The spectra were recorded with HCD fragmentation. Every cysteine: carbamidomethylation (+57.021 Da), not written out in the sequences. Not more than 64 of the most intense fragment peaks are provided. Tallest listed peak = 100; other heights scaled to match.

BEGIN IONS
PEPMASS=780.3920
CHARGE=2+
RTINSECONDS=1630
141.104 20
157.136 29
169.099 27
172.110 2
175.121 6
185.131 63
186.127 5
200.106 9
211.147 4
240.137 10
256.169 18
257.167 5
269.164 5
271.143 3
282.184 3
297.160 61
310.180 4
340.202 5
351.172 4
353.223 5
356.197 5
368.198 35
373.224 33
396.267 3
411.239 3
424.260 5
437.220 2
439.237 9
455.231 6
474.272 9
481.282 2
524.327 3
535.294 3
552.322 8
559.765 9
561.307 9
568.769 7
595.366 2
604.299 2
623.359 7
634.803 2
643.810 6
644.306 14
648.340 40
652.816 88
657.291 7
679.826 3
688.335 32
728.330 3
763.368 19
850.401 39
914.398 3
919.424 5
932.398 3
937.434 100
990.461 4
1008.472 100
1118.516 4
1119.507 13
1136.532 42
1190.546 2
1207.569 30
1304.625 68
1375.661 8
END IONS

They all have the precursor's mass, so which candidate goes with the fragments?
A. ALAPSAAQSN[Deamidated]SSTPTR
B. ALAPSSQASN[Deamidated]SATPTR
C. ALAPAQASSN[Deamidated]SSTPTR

Choice C, ALAPAQASSN[Deamidated]SSTPTR. How many b and y ions does each candidate match? 15 for A, 11 for B and 22 for C.

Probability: 99%
What each peak is: y10 at 1008.472, y9 at 937.434, y13²⁺ at 652.816, y13 at 1304.625, b2 at 185.131, internal-PAQ at 297.160, y11 at 1136.532, y6 at 648.340, y8 at 850.401, internal-APAQ at 368.198, y3 at 373.224, y14²⁺ at 688.335, y12 at 1207.569, a2 at 157.136, internal-AP at 169.099, internal-AP-CO at 141.104, y7 at 763.368, b3 at 256.169, y13-NH3²⁺ at 644.306, y11-NH3 at 1119.507, internal-APA at 240.137, y4 at 474.272, y5 at 561.307, internal-AQ at 200.106, y11-H2O²⁺ at 559.765, y14 at 1375.661, b6 at 552.322, b7 at 623.359, y11²⁺ at 568.769, internal-PAQAS at 455.231, y13-H2O²⁺ at 643.810, y1 at 175.121, y3-NH3 at 356.197, b4 at 353.223, b5 at 424.260, y9-H2O at 919.424, y11-H2O at 1118.516, y10-H2O at 990.461, internal-AQA at 271.143, a5 at 396.267, y14-NH3²⁺ at 679.826, internal-LAP at 282.184, a6 at 524.327, b6-NH3 at 535.294, internal-AQ-CO at 172.110, y12-NH3 at 1190.546, a7 at 595.366